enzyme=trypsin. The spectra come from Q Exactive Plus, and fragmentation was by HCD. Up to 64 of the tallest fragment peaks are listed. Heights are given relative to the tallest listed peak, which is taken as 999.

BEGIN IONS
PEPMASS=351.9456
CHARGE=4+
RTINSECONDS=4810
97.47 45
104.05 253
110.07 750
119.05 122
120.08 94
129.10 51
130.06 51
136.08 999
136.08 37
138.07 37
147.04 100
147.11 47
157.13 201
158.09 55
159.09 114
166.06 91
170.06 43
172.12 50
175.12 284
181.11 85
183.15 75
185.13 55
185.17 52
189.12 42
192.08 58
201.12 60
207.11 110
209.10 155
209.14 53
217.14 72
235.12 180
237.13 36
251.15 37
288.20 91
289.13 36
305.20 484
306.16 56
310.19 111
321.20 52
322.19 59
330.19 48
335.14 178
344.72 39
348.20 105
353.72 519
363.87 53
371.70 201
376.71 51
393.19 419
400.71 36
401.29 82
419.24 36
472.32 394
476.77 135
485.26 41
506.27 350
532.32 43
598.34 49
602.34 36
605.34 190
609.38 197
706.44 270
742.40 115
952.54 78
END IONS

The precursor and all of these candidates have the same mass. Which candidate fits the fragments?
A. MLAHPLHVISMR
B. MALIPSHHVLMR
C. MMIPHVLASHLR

MLAHPLHVISMR, choice A. b and y ion matches: 11 for A, 4 for B and 2 for C.

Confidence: confident, 99%
Peak annotations: 110.07 is immonium H, 393.19 is y(3), 506.27 is y(4), 175.12 is y(1), 104.05 is immonium M, 371.70 is y(6)²⁺, 605.34 is y(5), 476.77 is y(8)²⁺, 742.40 is y(6), 348.20 is internal HPL, 952.54 is y(8), 217.14 is a(2), 322.19 is internal LAH, 306.16 is y(2), 158.09 is y(1)-NH3, 363.87 is y(9)³⁺, 485.26 is internal HPLH, 400.71 is b(7)²⁺, 289.13 is y(2)-NH3, 419.24 is y(7)-H2O²⁺